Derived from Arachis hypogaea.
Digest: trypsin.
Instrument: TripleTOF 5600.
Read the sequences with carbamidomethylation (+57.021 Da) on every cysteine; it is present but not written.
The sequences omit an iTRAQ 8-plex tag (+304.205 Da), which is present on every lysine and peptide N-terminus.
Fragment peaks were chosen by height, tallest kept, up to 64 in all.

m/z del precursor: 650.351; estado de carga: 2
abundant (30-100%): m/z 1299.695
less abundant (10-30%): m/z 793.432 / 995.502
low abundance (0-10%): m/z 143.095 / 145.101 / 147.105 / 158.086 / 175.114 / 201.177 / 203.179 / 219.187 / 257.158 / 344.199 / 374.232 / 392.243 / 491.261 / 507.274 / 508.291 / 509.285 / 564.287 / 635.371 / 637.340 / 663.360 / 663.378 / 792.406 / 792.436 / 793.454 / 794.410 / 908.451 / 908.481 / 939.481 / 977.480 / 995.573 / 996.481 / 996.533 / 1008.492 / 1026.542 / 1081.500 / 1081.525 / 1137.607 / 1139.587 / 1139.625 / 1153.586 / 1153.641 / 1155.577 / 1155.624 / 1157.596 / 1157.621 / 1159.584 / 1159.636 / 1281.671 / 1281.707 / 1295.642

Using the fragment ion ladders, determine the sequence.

The precursor sits at m/z 650.351 with charge 2+, so the neutral mass is 1298.687 Da.

y series | from C-terminus | start H2O + H+ (19.018):
y ion 508.291: +489.273 = a gap, not read here
y ion 637.340: +129.049 = E
y ion 793.432: +156.092 = a gap that may be R, or G + V (this step gives no order)
y ion 908.451: +115.019 = D
What is left from the last y ion to MH+: 391.24 = S with the terminal +304.21

Beginning at a proton (1.007), read the b ions from the N-terminus:
b1 392.243: +391.236 = S with the terminal +304.21
b2 507.274: +115.031 = D
b3 564.287: +57.013 = G
b4 663.360: +99.073 = V
b5 792.406: +129.046 = E
b6 939.481: +147.075 = F
Subtract the last b ion from the whole peptide (MH+, less water): 342.20 = a gap, not read here

Result: SDGVEF(342.20 Da), incomplete where a mass is shown.

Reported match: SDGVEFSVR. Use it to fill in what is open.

342.20: SVR, 342.202 by calculation
Total: 1298.677 Da calculated, 1298.687 Da from the precursor.

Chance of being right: 0.99
Labelled peaks:
- 1299.695: precursor
- 793.432: y7
- 507.274: b2
- 508.291: y4
- 792.406: b5
- 564.287: b3
- 392.243: b1
- 908.451: y8
- 257.158: y2-NH3
- 491.261: y4-NH3
- 637.340: y5
- 939.481: b6
- 635.371: a4
- 663.360: b4
- 1008.492: b7-H2O
- 344.199: y3-NH3